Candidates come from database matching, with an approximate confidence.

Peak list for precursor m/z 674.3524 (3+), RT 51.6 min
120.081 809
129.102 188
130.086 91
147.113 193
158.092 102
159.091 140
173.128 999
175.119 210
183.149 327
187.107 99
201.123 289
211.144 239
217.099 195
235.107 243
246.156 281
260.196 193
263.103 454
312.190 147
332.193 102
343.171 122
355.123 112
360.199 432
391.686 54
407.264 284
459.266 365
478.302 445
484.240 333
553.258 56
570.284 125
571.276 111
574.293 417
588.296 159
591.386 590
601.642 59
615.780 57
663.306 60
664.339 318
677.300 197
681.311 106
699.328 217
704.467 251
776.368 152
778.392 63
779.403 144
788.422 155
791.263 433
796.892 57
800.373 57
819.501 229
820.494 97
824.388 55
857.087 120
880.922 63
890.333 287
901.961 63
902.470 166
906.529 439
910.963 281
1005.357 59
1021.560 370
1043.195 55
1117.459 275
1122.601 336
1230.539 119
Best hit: SIPLTGDSQTDSDIIAFIK
ID confidence: 0.99
Modifications: none
Chemical formula: C89H145N21O32
Calculated mass: 2020.0365 Da
Error: -0.5 ppm
Matched intensity: 51%
Backbone bonds with an ion: 11 of 18
Residues whose order the peaks leave open: S1-I2, P3-Q9
Fragment annotation:
120.081 809 imm(F)
129.102 188 y1-H2O
130.086 91 y1-NH3
147.113 193 y1
158.092 102 ?
159.091 140 ?
173.128 999 a2
175.119 210 ?
183.149 327 int. IP-CO
187.107 99 ?
201.123 289 b2
211.144 239 int. IP
217.099 195 ?
235.107 243 ?
246.156 281 ?
260.196 193 y2
263.103 454 ?
312.190 147 int. PLT
332.193 102 ?
343.171 122 ?
355.123 112 ?
360.199 432 ?
391.686 54 ?
407.264 284 y3
459.266 365 ?
478.302 445 y4
484.240 333 int. PLTGD
553.258 56 ?
570.284 125 ?
571.276 111 int. PLTGDS
574.293 417 ?
588.296 159 ?
591.386 590 y5
601.642 59 ?
615.780 57 ?
663.306 60 ?
664.339 318 ?
677.300 197 ?
681.311 106 ?
699.328 217 ?
704.467 251 y6
776.368 152 ?
778.392 63 ?
779.403 144 ?
788.422 155 ?
791.263 433 ?
796.892 57 y15-H2O++
800.373 57 ?
819.501 229 y7
820.494 97 ?
824.388 55 ?
857.087 120 ?
880.922 63 ?
890.333 287 ?
901.961 63 y17-H2O++
902.470 166 ?
906.529 439 y8
910.963 281 y17++
1005.357 59 ?
1021.560 370 y9
1043.195 55 ?
1117.459 275 ?
1122.601 336 y10
1230.539 119 ?

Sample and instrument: Origin (species): Homo sapiens. Fragmentation was carried out by HCD.